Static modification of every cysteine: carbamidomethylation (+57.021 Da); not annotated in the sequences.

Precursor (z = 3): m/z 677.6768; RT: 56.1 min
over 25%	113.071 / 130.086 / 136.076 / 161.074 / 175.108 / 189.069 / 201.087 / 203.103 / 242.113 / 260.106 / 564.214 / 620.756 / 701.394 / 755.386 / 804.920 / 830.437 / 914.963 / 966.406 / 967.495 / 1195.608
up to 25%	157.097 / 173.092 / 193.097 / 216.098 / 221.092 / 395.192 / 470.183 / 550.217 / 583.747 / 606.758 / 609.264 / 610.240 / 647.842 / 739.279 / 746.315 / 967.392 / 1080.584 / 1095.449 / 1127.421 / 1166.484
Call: TTGYVSQVDIHEPTQTVR
Probability correct: 0.99
PTMs: none | Chemical formula: C87H139N25O31 | Calculated monoisotopic mass: 2030.0069 Da | Explained intensity: 40% | Backbone bonds with an ion: 9 of 17 | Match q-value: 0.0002 | Protein match: Abc transporter (A0A0F7SPL0) | Residues: 958-975
Identified fragments: 136.076 = imm. Y | 175.108 = a2+ | 203.103 = b2+ | 242.113 = b3-H2O+ | 647.842 = y11++ | 701.394 = y6+ | 755.386 = y13++ | 804.920 = y14++ | 830.437 = y7+ | 914.963 = y16++ | 967.495 = y8+ | 1080.584 = y9+ | 1195.608 = y10+

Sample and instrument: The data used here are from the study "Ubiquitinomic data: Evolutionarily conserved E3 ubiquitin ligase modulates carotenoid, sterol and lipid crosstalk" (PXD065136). The sample was sourced from Phaffia rhodozyma. Peptides were generated by digestion with trypsin. Fragmentation was carried out by HCD, with Q Exactive HF-X as the instrument.